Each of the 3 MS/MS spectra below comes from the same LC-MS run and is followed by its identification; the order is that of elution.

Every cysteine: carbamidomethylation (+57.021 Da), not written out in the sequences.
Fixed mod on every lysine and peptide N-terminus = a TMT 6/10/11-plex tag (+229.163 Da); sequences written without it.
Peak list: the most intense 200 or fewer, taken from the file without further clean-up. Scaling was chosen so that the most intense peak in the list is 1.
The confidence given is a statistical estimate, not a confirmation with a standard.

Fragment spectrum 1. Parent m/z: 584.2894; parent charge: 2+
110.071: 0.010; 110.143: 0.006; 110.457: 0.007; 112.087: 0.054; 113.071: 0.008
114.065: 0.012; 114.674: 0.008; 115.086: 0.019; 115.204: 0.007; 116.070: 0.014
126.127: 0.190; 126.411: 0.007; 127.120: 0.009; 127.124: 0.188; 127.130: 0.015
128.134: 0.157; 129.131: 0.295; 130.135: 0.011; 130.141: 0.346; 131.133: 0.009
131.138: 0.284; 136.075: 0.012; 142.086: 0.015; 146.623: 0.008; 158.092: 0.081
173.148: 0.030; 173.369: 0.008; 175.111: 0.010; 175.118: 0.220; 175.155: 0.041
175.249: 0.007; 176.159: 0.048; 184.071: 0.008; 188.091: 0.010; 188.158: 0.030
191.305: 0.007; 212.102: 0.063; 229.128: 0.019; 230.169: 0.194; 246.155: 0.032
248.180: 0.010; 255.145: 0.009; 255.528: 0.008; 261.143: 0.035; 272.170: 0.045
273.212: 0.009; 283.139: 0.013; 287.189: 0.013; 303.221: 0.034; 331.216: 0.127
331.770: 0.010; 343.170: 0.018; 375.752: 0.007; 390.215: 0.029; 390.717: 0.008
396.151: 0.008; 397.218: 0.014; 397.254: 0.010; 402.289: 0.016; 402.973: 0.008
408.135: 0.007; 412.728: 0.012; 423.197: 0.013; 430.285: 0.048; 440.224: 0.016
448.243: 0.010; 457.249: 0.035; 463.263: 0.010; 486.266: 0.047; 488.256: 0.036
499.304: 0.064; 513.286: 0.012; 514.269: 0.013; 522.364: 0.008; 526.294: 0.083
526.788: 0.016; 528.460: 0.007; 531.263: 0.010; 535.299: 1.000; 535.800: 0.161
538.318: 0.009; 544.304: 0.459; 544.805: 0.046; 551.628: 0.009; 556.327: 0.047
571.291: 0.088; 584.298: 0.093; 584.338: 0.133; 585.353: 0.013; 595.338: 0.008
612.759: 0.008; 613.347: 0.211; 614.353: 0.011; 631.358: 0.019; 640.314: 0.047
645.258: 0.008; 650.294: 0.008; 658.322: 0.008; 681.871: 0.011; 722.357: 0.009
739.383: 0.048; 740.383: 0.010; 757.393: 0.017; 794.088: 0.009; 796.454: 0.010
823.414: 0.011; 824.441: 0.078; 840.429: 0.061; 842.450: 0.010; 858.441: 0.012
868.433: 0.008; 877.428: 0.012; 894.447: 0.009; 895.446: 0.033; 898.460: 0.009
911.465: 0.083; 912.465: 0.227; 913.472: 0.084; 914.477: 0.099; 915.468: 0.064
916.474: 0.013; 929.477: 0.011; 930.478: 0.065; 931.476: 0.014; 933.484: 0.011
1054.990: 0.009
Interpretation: TVS[Phospho]GGPNAR 99%
PTMs: phosphorylation on S3
Formula: C42[13C]4H80N14[15N]O18P
Intensity explained: 63%
Backbone bonds with an ion: 7 of 8
Precursor neutral mass: 1166.564 Da
Identified fragments:
| m/z | ion |
|---|---|
| 175.118 | y1 |
| 246.155 | y2 |
| 457.249 | y4 |
| 229.128 | y4++ |
| 514.269 | y5 |
| 571.291 | y6 |
| 331.216 | b1 |
| 430.285 | b2 |
| 158.092 | y1-NH3 |
| 343.170 | y3-NH3 |
| 440.224 | y4-NH3 |
| 640.314 | y7-H3PO4 |
| 739.383 | y8-H3PO4 |
| 499.304 | b3-H3PO4 |
| 556.327 | b4-H3PO4 |
| 613.347 | b5-H3PO4 |
| 824.441 | b7-H3PO4 |
| 303.221 | a1 |
| 402.289 | a2 |
| 535.299 | prec-H3PO4++ |
| 212.102 | PN internal |
| 283.139 | PNA internal |
| 112.087 | immonium R-NH3 |
| 230.169 | cleaved tag |
| 126.127 | tag reporter |
| 127.120 | tag reporter |
| 127.124 | tag reporter |
| 127.130 | tag reporter |
| 128.134 | tag reporter |
| 129.131 | tag reporter |
| 130.135 | tag reporter |
| 130.141 | tag reporter |
| 131.133 | tag reporter |
| 131.138 | tag reporter |
| 535.800 | prec-H3PO4++ M+1 |
| 614.353 | b5-H3PO4 M+1 |
| 740.383 | y8-H3PO4 M+1 |

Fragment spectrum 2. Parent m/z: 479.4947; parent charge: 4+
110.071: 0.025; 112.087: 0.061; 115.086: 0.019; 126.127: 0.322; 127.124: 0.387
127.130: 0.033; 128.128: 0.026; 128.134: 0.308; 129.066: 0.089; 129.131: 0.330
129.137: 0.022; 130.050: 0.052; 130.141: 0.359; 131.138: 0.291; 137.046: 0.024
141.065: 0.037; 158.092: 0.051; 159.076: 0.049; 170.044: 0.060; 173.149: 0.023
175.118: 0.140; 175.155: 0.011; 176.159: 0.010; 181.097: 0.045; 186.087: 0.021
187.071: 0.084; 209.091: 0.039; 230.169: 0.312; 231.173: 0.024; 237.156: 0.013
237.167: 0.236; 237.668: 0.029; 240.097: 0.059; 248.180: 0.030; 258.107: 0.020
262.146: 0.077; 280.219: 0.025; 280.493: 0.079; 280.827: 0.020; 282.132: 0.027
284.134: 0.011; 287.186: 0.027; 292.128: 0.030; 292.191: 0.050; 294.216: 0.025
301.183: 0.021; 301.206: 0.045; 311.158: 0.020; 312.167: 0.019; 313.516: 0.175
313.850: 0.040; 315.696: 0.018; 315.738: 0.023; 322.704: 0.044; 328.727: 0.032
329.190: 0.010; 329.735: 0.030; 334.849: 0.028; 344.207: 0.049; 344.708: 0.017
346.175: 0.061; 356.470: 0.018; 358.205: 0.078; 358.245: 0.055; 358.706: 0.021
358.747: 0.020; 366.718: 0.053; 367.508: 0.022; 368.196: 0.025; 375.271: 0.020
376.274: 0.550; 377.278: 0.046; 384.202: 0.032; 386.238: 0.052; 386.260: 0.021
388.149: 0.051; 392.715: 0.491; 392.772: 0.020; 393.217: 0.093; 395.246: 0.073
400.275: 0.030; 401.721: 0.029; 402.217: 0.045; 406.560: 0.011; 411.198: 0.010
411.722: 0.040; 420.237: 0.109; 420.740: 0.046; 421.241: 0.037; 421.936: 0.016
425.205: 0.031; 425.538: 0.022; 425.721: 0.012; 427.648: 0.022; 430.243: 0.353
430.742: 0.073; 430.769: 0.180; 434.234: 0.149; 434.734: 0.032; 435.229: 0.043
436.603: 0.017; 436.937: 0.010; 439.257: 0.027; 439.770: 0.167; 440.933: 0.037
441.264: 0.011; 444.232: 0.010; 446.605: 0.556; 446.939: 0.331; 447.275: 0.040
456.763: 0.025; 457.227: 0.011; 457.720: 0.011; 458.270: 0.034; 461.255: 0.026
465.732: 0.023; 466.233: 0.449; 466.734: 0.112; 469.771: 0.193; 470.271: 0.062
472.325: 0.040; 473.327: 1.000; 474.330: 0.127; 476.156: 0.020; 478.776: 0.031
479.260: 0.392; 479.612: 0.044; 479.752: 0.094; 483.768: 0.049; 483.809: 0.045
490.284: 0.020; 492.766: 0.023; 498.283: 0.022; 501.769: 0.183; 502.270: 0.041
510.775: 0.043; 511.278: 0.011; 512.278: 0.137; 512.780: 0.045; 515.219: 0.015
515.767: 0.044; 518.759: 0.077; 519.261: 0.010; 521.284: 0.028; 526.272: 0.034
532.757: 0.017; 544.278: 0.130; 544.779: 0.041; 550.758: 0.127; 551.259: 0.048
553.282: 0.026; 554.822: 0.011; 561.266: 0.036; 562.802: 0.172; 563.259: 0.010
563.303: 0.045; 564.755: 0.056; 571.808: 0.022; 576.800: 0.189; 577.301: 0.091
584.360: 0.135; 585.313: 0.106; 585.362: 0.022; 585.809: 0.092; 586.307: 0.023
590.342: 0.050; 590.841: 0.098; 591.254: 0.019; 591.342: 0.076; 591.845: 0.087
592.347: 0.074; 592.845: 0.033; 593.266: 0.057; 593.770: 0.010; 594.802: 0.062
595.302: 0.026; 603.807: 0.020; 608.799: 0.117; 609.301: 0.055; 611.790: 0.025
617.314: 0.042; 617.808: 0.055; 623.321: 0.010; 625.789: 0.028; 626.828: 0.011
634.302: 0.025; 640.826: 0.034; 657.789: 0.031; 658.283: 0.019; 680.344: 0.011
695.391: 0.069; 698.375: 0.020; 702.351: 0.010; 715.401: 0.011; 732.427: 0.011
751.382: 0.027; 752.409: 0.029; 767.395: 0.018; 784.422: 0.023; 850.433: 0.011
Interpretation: SRQNS[Phospho]M[Oxidation]VGEQPK 95%
PTMs: phosphorylation on S5 and oxidation on M6
Formula: C70[13C]8H134N21[15N]2O28PS
Intensity explained: 43%
Backbone bonds with an ion: 9 of 11
Precursor neutral mass: 1913.950 Da
Identified fragments:
| m/z | ion |
|---|---|
| 376.274 | y1 |
| 473.327 | y2 |
| 237.167 | y2++ |
| 237.156 | b2++ |
| 301.183 | b3++ |
| 715.401 | b4 |
| 358.205 | b4++ |
| 515.219 | b6++ |
| 564.755 | b7++ |
| 593.266 | b8++ |
| 657.789 | b9++ |
| 584.360 | y3-NH3 |
| 698.375 | b4-NH3 |
| 784.422 | b5-H3PO4 |
| 392.715 | b5-H3PO4++ |
| 466.233 | b6-H3PO4++ |
| 515.767 | b7-H3PO4++ |
| 544.278 | b8-H3PO4++ |
| 608.799 | b9-H3PO4++ |
| 112.087 | immonium R-NH3 |
| 230.169 | cleaved tag |
| 126.127 | tag reporter |
| 127.124 | tag reporter |
| 127.130 | tag reporter |
| 128.128 | tag reporter |
| 128.134 | tag reporter |
| 129.131 | tag reporter |
| 129.137 | tag reporter |
| 130.141 | tag reporter |
| 131.138 | tag reporter |
| 231.173 | cleaved tag M+1 |
| 237.668 | y2++ M+1 |
| 358.706 | b4++ M+1 |
| 377.278 | y1 M+1 |
| 393.217 | b5-H3PO4++ M+1 |
| 466.734 | b6-H3PO4++ M+1 |
| 474.330 | y2 M+1 |
| 544.779 | b8-H3PO4++ M+1 |
| 585.362 | y3-NH3 M+1 |
| 593.770 | b8++ M+1 |
| 609.301 | b9-H3PO4++ M+1 |

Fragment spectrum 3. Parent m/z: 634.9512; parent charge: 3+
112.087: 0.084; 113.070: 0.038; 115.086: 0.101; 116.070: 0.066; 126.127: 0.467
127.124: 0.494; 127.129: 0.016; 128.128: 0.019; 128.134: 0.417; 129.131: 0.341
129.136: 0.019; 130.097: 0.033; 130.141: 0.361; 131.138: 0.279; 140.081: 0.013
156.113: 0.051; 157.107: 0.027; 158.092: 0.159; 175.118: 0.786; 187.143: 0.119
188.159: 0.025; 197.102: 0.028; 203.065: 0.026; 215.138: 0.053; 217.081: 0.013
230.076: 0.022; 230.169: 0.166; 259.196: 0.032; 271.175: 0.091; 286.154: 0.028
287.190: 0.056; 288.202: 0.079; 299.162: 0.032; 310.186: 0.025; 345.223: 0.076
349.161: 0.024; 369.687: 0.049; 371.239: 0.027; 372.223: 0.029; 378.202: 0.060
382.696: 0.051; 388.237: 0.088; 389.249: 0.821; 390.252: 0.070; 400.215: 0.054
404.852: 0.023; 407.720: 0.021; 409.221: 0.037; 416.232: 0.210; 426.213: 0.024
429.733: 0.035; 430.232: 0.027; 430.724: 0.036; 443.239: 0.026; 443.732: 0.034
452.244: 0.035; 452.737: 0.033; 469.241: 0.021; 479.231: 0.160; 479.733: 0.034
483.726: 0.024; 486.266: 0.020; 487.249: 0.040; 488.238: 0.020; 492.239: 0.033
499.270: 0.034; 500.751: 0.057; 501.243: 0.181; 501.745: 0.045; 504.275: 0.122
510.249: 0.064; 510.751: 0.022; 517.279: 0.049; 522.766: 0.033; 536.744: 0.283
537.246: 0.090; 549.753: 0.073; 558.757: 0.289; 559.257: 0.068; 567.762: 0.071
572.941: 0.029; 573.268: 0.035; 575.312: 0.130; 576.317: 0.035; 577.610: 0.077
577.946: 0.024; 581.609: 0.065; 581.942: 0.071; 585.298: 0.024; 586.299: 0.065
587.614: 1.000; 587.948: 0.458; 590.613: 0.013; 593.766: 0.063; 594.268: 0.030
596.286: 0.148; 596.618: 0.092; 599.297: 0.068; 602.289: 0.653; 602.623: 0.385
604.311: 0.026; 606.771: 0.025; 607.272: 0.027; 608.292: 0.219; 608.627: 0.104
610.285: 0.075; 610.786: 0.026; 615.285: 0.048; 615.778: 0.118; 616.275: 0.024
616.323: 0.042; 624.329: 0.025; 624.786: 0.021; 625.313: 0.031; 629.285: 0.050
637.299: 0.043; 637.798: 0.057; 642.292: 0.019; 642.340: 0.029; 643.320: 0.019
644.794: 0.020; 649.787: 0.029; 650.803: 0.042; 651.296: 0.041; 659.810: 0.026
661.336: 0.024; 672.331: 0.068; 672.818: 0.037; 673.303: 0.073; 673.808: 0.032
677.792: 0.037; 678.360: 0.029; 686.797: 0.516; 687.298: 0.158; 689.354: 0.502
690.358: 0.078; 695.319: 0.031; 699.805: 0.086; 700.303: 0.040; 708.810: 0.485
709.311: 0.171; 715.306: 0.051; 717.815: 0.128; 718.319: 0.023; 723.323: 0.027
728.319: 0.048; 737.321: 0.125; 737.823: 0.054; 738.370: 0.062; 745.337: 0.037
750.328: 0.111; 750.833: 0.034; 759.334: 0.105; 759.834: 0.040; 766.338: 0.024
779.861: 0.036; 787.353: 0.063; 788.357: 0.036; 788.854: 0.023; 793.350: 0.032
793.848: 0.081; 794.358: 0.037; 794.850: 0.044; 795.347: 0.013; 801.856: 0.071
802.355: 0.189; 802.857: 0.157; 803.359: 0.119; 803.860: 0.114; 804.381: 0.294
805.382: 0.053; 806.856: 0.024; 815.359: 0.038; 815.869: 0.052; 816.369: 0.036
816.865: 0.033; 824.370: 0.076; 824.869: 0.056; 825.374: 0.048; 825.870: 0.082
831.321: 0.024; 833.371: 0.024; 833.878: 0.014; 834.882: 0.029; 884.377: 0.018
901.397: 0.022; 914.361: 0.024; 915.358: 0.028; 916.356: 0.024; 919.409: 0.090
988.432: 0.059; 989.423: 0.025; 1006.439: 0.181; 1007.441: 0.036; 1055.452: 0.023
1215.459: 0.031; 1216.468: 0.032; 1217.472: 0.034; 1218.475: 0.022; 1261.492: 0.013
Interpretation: GETS[Phospho]GRSDDNADTIR 98%
PTMs: phosphorylation on S4
Formula: C68[13C]4H121N23[15N]O34P
Intensity explained: 55%
Backbone bonds with an ion: 13 of 14
Precursor neutral mass: 1901.832 Da
Identified fragments:
| m/z | ion |
|---|---|
| 175.118 | y1 |
| 288.202 | y2 |
| 389.249 | y3 |
| 504.275 | y4 |
| 575.312 | y5 |
| 689.354 | y6 |
| 804.381 | y7 |
| 919.409 | y8 |
| 1006.439 | y9 |
| 610.285 | y11++ |
| 287.190 | b1 |
| 416.232 | b2 |
| 517.279 | b3 |
| 157.107 | y1-H2O |
| 158.092 | y1-NH3 |
| 271.175 | y2-NH3 |
| 371.239 | y3-H2O |
| 372.223 | y3-NH3 |
| 486.266 | y4-H2O |
| 487.249 | y4-NH3 |
| 672.331 | y6-NH3 |
| 787.353 | y7-NH3 |
| 901.397 | y8-H2O |
| 988.432 | y9-H2O |
| 644.794 | y12-H3PO4++ |
| 695.319 | y13-H3PO4++ |
| 499.270 | b3-H2O |
| 586.299 | b4-H3PO4 |
| 643.320 | b5-H3PO4 |
| 400.215 | b6-H3PO4++ |
| 443.732 | b7-H3PO4++ |
| 501.243 | b8-H3PO4++ |
| 558.757 | b9-H3PO4++ |
| 615.778 | b10-H3PO4++ |
| 651.296 | b11-H3PO4++ |
| 708.810 | b12-H3PO4++ |
| 759.334 | b13-H3PO4++ |
| 815.869 | b14-H3PO4++ |
| 259.196 | a1 |
| 388.237 | a2 |
| 602.289 | prec-H3PO4+++ |
| 187.143 | TI-CO internal |
| 203.065 | SD internal |
| 215.138 | TI internal |
| 217.081 | DT internal |
| 230.076 | DN internal |
| 112.087 | immonium R-NH3 |
| 230.169 | cleaved tag |
| 126.127 | tag reporter |
| 127.124 | tag reporter |
| 127.129 | tag reporter |
| 128.128 | tag reporter |
| 128.134 | tag reporter |
| 129.131 | tag reporter |
| 129.136 | tag reporter |
| 130.141 | tag reporter |
| 131.138 | tag reporter |
| 390.252 | y3 M+1 |
| 501.745 | b8-H3PO4++ M+1 |
| 559.257 | b9-H3PO4++ M+1 |
| 576.317 | y5 M+1 |
| 602.623 | prec-H3PO4+++ M+1 |
| 610.786 | y11++ M+1 |
| 616.275 | b10-H3PO4++ M+1 |
| 690.358 | y6 M+1 |
| 709.311 | b12-H3PO4++ M+1 |
| 759.834 | b13-H3PO4++ M+1 |
| 788.357 | y7-NH3 M+1 |
| 805.382 | y7 M+1 |
| 816.369 | b14-H3PO4++ M+1 |
| 816.865 | b14-H3PO4++ M+2 |
| 1007.441 | y9 M+1 |

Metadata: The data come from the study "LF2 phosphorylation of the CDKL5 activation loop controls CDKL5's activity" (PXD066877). Sample from Chlamydomonas reinhardtii. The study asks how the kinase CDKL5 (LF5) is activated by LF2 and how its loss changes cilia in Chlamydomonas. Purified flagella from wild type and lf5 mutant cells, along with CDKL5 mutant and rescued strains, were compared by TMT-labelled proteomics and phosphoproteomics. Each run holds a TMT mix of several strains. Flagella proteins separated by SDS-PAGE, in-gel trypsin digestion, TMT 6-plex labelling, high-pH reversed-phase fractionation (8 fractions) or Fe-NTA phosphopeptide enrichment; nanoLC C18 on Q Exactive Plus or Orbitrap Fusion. Experimental condition: method: TMT 6-plex, Q Exactive Plus. Proteolysis was carried out with trypsin. The data were collected using HCD fragmentation.